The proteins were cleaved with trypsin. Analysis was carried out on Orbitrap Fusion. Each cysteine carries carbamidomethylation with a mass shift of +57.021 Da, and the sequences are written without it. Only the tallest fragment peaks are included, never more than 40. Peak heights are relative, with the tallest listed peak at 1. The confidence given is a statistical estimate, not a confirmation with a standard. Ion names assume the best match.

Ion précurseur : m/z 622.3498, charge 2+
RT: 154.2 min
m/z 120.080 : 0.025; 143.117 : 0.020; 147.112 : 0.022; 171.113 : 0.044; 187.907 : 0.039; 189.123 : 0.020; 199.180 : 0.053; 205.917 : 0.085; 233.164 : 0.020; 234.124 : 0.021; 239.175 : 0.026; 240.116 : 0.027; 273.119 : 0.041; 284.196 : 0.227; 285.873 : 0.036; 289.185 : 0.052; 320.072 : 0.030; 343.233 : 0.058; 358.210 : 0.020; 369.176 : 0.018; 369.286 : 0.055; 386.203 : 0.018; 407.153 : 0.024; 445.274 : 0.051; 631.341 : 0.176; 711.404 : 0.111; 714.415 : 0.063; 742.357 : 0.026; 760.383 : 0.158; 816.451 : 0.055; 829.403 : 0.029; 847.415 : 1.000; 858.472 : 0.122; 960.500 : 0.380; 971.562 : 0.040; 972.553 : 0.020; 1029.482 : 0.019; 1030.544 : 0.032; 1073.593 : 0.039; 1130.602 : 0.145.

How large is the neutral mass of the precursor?
Subtract 1.00728 from the m/z and multiply the result by 2: 1242.685 Da.

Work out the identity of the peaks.
y1 147.112; y3 289.185; y5 445.274; y7 631.341; y8 760.383; y9 847.415; y10 960.500; y12 1130.602; b2 171.113; b3 284.196; y9-H2O 829.403; a2 143.117

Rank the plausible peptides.
LGLISEGEGVAAK (secure)

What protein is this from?
NDP-hexose 4-ketoreductase (CYJ22_02020, A0A2I1I2D4), residues 39 to 51; the same sequence is also encoded elsewhere (other genes: 3).